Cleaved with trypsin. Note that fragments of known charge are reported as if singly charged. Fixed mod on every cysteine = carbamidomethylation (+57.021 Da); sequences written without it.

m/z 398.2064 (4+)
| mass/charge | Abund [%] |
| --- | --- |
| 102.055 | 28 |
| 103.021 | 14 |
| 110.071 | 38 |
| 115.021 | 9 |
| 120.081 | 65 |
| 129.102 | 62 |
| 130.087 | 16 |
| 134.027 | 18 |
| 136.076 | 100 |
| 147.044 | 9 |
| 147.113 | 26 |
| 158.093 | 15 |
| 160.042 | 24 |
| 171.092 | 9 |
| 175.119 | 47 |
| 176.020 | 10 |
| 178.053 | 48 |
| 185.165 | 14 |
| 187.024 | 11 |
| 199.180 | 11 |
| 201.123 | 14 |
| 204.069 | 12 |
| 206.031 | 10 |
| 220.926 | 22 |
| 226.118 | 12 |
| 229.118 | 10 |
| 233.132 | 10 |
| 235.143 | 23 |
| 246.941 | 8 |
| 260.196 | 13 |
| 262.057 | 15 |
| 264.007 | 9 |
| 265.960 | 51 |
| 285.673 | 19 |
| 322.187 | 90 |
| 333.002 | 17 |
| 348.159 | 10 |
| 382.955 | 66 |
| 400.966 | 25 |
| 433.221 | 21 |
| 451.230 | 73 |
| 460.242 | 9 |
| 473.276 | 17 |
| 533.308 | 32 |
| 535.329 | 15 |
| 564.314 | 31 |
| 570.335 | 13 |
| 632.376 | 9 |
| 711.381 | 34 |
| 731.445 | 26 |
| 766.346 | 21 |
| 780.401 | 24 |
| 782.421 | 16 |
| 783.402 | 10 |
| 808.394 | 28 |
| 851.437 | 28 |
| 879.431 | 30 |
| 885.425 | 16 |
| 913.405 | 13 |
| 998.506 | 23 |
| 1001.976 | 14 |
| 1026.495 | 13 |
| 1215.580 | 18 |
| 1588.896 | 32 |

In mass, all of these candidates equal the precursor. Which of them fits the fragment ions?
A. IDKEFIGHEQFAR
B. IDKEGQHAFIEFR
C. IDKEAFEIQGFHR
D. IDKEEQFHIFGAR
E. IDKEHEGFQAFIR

Answer B: IDKEGQHAFIEFR. Matched b and y fragment ions: 2 for A, 12 for B, 2 for C, 2 for D and 2 for E.

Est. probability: 99%
Matched peaks: E immonium = 102.055, H immonium = 110.071, F immonium = 120.081, y1-NH3 = 158.093, y1 = 175.119, a2 = 201.123, y3 2+ = 226.118, b2 = 229.118, y2 = 322.187, y3-H2O = 433.221, y3 = 451.230, y7 2+ = 460.242, y4 = 564.314, y5 = 711.381, a7 = 780.401, y6 = 782.421, b7 = 808.394, a8 = 851.437, b8 = 879.431, a9 = 998.506, b9 = 1026.495, y10-H2O = 1215.580